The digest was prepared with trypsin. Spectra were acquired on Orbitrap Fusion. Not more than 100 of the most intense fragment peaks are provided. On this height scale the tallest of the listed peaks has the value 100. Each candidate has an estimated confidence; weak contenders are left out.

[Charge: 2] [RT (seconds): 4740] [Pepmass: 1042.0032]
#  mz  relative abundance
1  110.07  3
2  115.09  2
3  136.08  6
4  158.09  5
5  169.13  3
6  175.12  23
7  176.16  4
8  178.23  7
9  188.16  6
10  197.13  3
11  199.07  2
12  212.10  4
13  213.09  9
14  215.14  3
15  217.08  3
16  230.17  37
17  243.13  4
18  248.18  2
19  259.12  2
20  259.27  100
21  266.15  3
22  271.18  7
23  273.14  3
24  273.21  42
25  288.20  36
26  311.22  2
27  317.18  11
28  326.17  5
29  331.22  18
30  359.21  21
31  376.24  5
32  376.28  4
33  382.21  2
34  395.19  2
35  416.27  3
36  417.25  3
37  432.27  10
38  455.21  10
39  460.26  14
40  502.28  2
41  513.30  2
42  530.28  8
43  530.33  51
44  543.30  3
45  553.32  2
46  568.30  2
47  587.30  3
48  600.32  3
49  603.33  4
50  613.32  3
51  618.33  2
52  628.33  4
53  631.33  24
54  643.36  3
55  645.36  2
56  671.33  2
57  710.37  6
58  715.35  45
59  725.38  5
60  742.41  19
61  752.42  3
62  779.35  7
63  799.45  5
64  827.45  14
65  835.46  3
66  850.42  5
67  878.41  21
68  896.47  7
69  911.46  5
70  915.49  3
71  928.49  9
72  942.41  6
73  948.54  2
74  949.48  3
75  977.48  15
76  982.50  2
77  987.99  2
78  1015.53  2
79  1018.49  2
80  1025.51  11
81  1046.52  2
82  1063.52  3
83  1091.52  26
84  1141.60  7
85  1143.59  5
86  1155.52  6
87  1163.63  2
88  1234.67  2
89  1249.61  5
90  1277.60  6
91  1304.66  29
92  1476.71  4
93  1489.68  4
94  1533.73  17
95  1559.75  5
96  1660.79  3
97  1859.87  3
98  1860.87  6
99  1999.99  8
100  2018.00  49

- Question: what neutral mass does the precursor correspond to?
  Applying (m/z − 1.00728) × 2 yields 2081.992 Da.

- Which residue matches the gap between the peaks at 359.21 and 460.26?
  The residue mass of threonine (T) is 101.05, which matches the gap of 101.05.

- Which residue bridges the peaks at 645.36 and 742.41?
  The residue matching the gap of 97.05 is proline (P), residue mass 97.05.

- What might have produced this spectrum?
  [+229.1629]-ETM[+15.9949]GDYVNWPDIEIR
Posterior probability: 0.99

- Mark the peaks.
    530.33 y4
  715.35 b5-CH4SO
  230.17 tag ion
  288.20 y2
  1304.66 y10
  1091.52 b8-CH4SO
  175.12 y1
  359.21 b1
  878.41 b6-CH4SO
  742.41 y6
  331.22 a1
  977.48 b7-CH4SO
  460.26 b2
  1025.51 y8-NH3
  432.27 a2
  455.21 internal PDIE
  928.49 y7
  1141.60 y9
  779.35 b5
  271.18 y2-NH3
  1277.60 b9-CH4SO
  1155.52 b8
  942.41 b6
  136.08 imm Y
  725.38 y6-NH3
  326.17 internal PDI
  158.09 y1-NH3
  1559.75 y13-CH4SO
  911.46 y7-NH3
  1476.71 y12
  1489.68 b11-CH4SO
  628.33 y5-NH3
  543.30 b3-CH4SO
  600.32 b4-CH4SO
  417.25 y3
  1660.79 y14-CH4SO
  645.36 y5
  513.30 y4-NH3
  568.30 internal PDIEI
Further peaks fit a co-eluting peptide: [+229.1629]-DGQTPVSEVMSTELVSGNPNM[+15.9949]SLEDASQLM[+15.9949]AQHQIR/4 at m/z 1041.00, with b3 530.28, y4 553.32, b4 631.33, y6 752.42, b6 827.45